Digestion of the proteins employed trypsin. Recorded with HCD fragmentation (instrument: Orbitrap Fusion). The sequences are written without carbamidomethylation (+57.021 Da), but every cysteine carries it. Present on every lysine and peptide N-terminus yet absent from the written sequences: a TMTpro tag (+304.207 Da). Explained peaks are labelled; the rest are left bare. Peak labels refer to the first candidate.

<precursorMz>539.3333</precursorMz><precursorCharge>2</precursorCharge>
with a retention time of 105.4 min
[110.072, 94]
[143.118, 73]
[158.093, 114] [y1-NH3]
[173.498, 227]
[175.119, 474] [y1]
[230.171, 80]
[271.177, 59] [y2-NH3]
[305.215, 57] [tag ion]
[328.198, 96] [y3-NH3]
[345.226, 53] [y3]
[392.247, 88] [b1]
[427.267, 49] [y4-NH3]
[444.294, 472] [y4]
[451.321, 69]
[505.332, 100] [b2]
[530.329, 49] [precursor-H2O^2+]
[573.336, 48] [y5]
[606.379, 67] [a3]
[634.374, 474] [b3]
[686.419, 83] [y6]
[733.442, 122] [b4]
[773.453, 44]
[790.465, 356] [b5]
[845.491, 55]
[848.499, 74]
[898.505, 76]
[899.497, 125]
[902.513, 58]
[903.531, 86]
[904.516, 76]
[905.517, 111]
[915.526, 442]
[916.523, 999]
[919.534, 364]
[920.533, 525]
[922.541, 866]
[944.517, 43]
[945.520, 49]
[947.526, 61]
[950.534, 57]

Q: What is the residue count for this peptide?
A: Peptide length = 7 residues.

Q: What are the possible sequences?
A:
#1 SLEVGIR (99%)

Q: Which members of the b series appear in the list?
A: b1, b2, b3, b4 and b5.

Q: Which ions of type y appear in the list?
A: y1, y3, y4, y5 and y6.

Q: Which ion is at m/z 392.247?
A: The annotation at m/z 392.247 is b1, which stands for the first residue (S), charge 1+.

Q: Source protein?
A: Leydig cell tumor 10 kDa protein homolog (D8Ertd738e, Q8R1F0), residues 49 to 55.